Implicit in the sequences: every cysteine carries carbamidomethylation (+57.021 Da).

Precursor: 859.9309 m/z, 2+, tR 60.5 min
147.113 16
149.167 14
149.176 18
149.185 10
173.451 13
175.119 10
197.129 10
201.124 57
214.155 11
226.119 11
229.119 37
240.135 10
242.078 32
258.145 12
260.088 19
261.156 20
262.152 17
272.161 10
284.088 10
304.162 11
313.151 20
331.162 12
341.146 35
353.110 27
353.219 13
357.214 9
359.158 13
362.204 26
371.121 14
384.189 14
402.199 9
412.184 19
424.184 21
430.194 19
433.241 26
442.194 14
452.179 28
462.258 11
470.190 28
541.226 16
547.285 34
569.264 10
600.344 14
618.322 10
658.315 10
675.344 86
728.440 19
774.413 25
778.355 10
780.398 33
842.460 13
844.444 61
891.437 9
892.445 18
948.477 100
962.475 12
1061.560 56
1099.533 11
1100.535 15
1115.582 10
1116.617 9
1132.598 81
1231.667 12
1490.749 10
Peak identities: 147.113 (y1 +K) | 261.156 (y2 +N) | 362.204 (y3 +T) | 433.241 (y4 +A) | 547.285 (y5 +N) | 618.322 (y6 +A) | 675.344 (y7 +G) | 774.413 (y8 +V) | 948.477 (y10 +SS) | 1061.560 (y11 +L) | 1132.598 (y12 +A) | 1231.667 (y13 +V) | 1490.749 (y16 +N[+0.9840]GS) | 229.119 (b2 +VE) | 1115.582 (y12-NH3) | 470.190 (b5-H2O) | 569.264 (b6-H2O) | 201.124 (a2) | 240.135 (internal-SVA-H2O) | 242.078 (internal-N[+0.9840]GS-H2O) | 258.145 (internal-SVA) | 260.088 (internal-N[+0.9840]GS) | 272.161 (internal-ALS) | 331.162 (internal-SSVG) | 359.158 (internal-N[+0.9840]GSV)
Peptide: VEN[+0.9840]GSVALSSVGANATNK
Confidence: 98%
PTMs: deamidation on N3; Intensity explained: 54%; Source protein: Outer membrane autotransporter barrel domain protein (HMPREF0397_1639, D5REK4); Position in protein: 807-824; Measured neutral mass: 1717.847 Da; Residues the ladder does not order: V1-E2, N3-S5

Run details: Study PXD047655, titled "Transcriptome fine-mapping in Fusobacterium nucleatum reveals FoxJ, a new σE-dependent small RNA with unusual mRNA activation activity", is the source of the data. Taxon: Fusobacterium nucleatum subsp. nucleatum ATCC 23726. The digesting enzyme was trypsin. MS instrument: Orbitrap Fusion | fragmentation: HCD.